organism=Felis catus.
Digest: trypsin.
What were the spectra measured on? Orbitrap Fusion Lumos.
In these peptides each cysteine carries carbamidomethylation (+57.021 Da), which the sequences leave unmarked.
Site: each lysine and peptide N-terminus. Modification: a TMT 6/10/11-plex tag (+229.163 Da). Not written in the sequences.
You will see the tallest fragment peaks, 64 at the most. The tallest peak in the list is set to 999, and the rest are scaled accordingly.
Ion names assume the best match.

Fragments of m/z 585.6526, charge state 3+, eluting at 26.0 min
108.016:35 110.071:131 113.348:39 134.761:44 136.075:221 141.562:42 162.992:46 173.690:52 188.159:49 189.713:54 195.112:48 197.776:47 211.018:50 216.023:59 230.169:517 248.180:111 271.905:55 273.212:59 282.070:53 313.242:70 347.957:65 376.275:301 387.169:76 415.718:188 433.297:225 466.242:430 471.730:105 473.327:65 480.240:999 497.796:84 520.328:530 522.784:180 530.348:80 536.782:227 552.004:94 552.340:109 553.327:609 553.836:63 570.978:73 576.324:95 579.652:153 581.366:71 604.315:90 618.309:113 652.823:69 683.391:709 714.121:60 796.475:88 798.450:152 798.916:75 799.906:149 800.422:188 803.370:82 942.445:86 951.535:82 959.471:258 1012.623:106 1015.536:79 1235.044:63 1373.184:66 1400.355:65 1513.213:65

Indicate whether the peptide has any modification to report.
No modification to report.

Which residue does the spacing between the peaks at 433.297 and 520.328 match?
The residue mass of serine (S) is 87.032, which matches the gap of 87.031.

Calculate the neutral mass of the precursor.
1753.936 Da, from (m/z − 1.00728) × 3.

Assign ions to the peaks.
b6 2+: 480.240
y4: 683.391
y3: 520.328
intact tag: 230.169
y1: 376.275
b6: 959.471
b7 2+: 536.782
y2: 433.297
imm. Y: 136.075
b5 2+: 415.718
precursor-H2O 3+: 579.652
b8 2+: 618.309
b6-NH3 2+: 471.730
y5: 796.475
b6-NH3: 942.445
b9-H2O 2+: 652.823

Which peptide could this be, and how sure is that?
- RDNTNEIYSGK: very high, 99%